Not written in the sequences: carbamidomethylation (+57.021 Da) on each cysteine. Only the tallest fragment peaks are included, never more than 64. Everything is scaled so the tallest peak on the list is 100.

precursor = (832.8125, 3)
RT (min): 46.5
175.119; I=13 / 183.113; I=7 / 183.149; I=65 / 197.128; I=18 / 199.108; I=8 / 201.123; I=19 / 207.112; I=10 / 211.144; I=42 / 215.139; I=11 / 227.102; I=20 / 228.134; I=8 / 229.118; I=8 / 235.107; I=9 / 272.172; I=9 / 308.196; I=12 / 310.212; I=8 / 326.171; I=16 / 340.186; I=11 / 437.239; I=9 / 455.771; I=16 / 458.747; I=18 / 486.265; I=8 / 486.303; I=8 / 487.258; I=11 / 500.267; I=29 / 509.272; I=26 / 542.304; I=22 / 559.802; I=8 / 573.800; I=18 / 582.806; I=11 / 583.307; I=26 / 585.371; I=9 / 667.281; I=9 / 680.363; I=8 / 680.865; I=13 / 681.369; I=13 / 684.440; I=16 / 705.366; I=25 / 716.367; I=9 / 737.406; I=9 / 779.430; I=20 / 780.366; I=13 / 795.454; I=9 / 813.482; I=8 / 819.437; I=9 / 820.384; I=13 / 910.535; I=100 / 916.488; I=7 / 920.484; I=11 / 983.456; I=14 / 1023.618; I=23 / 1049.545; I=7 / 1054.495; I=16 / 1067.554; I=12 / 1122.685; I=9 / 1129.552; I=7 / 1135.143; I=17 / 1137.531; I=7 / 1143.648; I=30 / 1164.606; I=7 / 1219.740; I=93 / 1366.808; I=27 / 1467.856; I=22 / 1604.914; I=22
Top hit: LPPLETAAVHTFPVLPEVVLTPR (99%)
Formula: C118H190N28O31; Bonds covered: 15 of 22; Protein's organism: Coprothermobacter proteolyticus; Observed mass: 2495.416 Da
Peak assignments:
175.119; I=13 "y1+" / 183.113; I=7 "?" / 183.149; I=65 "a2+" / 197.128; I=18 "internal PV" / 199.108; I=8 "internal TP" / 201.123; I=19 "internal EV-CO" / 207.112; I=10 "?" / 211.144; I=42 "b2+" / 215.139; I=11 "internal LT" / 227.102; I=20 "internal PE" / 228.134; I=8 "?" / 229.118; I=8 "internal EV" / 235.107; I=9 "?" / 272.172; I=9 "y2+" / 308.196; I=12 "b3+" / 310.212; I=8 "internal PVL" / 326.171; I=16 "internal PEV" / 340.186; I=11 "internal PLE" / 437.239; I=9 "internal PPLE" / 455.771; I=16 "y8++" / 458.747; I=18 "?" / 486.265; I=8 "?" / 486.303; I=8 "y4+" / 487.258; I=11 "?" / 500.267; I=29 "?" / 509.272; I=26 "?" / 542.304; I=22 "?" / 559.802; I=8 "?" / 573.800; I=18 "?" / 582.806; I=11 "?" / 583.307; I=26 "internal PLETAA" / 585.371; I=9 "y5+" / 667.281; I=9 "?" / 680.363; I=8 "?" / 680.865; I=13 "?" / 681.369; I=13 "?" / 684.440; I=16 "y6+" / 705.366; I=25 "?" / 716.367; I=9 "?" / 737.406; I=9 "b14++" / 779.430; I=20 "?" / 780.366; I=13 "?" / 795.454; I=9 "?" / 813.482; I=8 "y7+" / 819.437; I=9 "?" / 820.384; I=13 "?" / 910.535; I=100 "y8+" / 916.488; I=7 "?" / 920.484; I=11 "?" / 983.456; I=14 "?" / 1023.618; I=23 "y9+" / 1049.545; I=7 "?" / 1054.495; I=16 "?" / 1067.554; I=12 "?" / 1122.685; I=9 "y10+" / 1129.552; I=7 "?" / 1135.143; I=17 "?" / 1137.531; I=7 "?" / 1143.648; I=30 "y21++" / 1164.606; I=7 "?" / 1219.740; I=93 "y11+" / 1366.808; I=27 "y12+" / 1467.856; I=22 "y13+" / 1604.914; I=22 "y14+"

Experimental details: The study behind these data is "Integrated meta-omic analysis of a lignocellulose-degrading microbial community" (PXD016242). Sample details: organism: SEM1b microbial consortium (Ruminiclostridium thermocellum, Coprothermobacter proteolyticus, Methanothermobacter thermautotrophicus and others); material: cells from culture; medium: spruce cellulose medium; time: 18 h. Protease used: trypsin. For these measurements the instrument was Q Exactive and fragmentation was done by HCD.